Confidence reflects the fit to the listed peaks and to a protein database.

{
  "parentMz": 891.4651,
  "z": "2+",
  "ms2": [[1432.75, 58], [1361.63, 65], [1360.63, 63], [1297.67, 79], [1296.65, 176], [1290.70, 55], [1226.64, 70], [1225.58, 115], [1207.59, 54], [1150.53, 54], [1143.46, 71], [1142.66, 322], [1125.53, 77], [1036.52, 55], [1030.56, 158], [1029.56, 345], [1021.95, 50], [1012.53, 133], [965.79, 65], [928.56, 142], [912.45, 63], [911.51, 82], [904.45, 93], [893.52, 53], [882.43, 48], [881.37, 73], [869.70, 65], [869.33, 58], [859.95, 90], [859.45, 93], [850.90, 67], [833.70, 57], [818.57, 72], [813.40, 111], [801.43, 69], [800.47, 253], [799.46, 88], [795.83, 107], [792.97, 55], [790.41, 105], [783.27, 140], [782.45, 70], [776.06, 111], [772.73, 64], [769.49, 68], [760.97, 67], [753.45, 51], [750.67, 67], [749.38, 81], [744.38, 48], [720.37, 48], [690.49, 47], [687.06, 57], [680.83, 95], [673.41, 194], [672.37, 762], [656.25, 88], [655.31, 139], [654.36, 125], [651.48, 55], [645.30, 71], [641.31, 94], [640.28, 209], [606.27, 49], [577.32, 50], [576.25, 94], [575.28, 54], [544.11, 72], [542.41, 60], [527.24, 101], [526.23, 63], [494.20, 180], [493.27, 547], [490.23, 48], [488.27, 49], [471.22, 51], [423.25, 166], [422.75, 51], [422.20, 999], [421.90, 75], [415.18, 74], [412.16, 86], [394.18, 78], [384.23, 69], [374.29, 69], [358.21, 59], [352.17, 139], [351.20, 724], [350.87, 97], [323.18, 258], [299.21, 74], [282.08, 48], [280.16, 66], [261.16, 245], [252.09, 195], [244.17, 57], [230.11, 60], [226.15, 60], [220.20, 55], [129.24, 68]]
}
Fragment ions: 261.16 (y2 +NK); 374.29 (y3 +I); 488.27 (y4 +N); 575.28 (y5 +S); 672.37 (y6 +P); 800.47 (y7 +K); 928.56 (y8 +Q); 1029.56 (y9 +T); 1142.66 (y10 +L); 645.30 (y11²⁺ +M[Oxidation]); 1360.63 (y12 +A); 680.83 (y12²⁺); 280.16 (b3 +[Gln->pyro-Glu]-QPA); 351.20 (b4 +A); 422.20 (b5 +A); 493.27 (b6 +A); 640.28 (b7 +M[Oxidation]); 753.45 (b8 +L); 1207.59 (b12); 244.17 (y2-NH3); 471.22 (y4-NH3); 654.36 (y6-H2O); 655.31 (y6-NH3); 782.45 (y7-H2O); 911.51 (y8-NH3); 1012.53 (y9-NH3); 252.09 (a3); 323.18 (a4); 394.18 (a5); 352.17 (b4+i); 494.20 (b6+i); 641.31 (b7+i); 673.41 (y6+i); 801.43 (y7+i); 1030.56 (y9+i); 1143.46 (y10+i); 1361.63 (y12+i)
Leading candidate: [Gln->pyro-Glu]-QPAAAAM[Oxidation]LTQKPSNINK
Certainty: firm
Competing matches: -
Theoretical neutral mass: 1780.9142 Da
Precursor error: +0.8 ppm
Matched intensity: 61%
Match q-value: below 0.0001

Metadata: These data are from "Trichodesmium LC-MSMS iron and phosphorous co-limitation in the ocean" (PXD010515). Species: Trichodesmium erythraeum IMS101. Recorded for this sample: strain: IMS101. Digested with trypsin. Recorded on Orbitrap Fusion. Fragment masses are of low resolution, good to about 0.5 m/z.